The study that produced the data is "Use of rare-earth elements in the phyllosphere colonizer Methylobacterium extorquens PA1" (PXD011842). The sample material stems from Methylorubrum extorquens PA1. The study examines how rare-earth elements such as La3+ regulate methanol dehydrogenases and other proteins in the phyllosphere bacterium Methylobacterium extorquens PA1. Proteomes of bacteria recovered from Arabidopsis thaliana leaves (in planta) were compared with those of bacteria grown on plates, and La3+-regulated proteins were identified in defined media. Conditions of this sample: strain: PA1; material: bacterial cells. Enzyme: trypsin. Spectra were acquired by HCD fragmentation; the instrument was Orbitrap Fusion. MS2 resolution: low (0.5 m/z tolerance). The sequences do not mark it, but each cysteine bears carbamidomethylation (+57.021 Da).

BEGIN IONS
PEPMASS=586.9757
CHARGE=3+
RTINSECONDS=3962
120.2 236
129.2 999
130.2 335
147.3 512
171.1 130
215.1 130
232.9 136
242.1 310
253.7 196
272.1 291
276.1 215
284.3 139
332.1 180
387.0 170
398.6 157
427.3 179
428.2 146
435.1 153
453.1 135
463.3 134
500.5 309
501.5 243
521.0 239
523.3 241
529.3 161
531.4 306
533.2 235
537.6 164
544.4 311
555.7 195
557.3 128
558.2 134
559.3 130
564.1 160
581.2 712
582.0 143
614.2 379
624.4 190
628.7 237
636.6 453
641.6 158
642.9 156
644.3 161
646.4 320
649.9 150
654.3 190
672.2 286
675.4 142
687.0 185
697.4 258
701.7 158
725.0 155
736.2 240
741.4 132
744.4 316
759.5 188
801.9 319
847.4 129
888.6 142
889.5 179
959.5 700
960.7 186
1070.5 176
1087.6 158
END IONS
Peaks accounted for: 147.3 = y1 +K; 276.1 = y2 +E; 531.4 = y5 +AAL; 646.4 = y6 +D; 759.5 = y7 +I; 888.6 = y8 +E; 959.5 = y9 +A; 1087.6 = y10 +K; 544.4 = y10²⁺; 636.6 = y12²⁺ +AL; 687.0 = y13²⁺ +T; 744.4 = y14²⁺ +D; 801.9 = y15²⁺ +D; 272.1 = b2 +(fo)-KD; 387.0 = b3 +D; 672.2 = b6 +TAL; 557.3 = b10²⁺; 741.4 = y7-H2O; 654.3 = b6-H2O; 427.3 = b8-H2O²⁺; 641.6 = b12-H2O²⁺; 129.2 = a1 or y1-H2O; 581.2 = p-H2O³⁺; 960.7 = y9 M+1
Sequences that fit:
#1 (fo)-KDDTALKAEIDAALEK [fairly high, 85%]
#2 something unlisted [very low, 15%]
Mods: formylation on the N-terminus
Calculated monoisotopic mass: 1757.9047 Da
Precursor mass error: +0.3 ppm
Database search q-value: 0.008